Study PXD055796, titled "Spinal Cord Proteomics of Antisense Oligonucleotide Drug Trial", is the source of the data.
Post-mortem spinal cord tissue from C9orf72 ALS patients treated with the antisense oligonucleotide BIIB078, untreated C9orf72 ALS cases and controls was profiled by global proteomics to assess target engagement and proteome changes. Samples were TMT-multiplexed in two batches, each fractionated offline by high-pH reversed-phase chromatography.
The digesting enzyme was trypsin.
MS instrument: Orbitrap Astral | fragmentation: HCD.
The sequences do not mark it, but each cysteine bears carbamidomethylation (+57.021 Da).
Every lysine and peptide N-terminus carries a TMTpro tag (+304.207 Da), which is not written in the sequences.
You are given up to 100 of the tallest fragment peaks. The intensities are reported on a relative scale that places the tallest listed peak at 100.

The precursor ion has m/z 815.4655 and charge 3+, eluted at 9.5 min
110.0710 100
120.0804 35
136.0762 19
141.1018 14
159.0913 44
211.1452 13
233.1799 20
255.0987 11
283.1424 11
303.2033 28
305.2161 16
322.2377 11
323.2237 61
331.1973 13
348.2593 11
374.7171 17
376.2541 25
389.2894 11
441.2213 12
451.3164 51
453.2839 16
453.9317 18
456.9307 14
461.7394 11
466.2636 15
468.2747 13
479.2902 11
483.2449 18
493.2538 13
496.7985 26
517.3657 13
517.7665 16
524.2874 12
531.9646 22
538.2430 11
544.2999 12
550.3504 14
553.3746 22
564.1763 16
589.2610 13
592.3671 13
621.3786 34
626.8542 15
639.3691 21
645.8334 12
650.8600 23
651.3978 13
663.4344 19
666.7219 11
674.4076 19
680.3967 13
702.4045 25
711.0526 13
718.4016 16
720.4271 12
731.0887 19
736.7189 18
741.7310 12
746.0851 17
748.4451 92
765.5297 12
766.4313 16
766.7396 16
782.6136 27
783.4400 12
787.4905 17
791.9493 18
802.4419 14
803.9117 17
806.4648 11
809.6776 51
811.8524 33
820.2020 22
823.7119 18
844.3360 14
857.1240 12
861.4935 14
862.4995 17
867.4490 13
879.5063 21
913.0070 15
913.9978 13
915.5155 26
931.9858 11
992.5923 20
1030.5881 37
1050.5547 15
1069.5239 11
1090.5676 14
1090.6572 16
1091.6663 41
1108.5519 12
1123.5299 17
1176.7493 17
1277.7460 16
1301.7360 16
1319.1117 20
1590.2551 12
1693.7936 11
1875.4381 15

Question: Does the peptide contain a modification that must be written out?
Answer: No.

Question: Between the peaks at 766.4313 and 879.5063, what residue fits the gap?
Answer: The step is 113.0750; leucine or isoleucine (L/I) has residue mass 113.0841 and matches it.

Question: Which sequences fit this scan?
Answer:
1. TSVSSLIVWHPANPAEK (0.99)

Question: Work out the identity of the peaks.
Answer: y1 = 451.3164; y3 = 651.3978; y4 = 748.4451; y5 = 862.4995; y7 = 1030.5881; y11 2+ = 783.4400; b3 = 592.3671; b5 = 766.4313; b6 = 879.5063; b7 = 992.5923; b8 = 1091.6663; b9 = 1277.7460; b12 2+ = 791.9493; y6-H2O = 915.5155; b6-H2O = 861.4935; internal PAN = 283.1424; Imm-H = 110.0710; Imm-W = 159.0913; whole tag = 305.2161

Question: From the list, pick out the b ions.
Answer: b3, b5, b6, b7, b8, b9 and b12.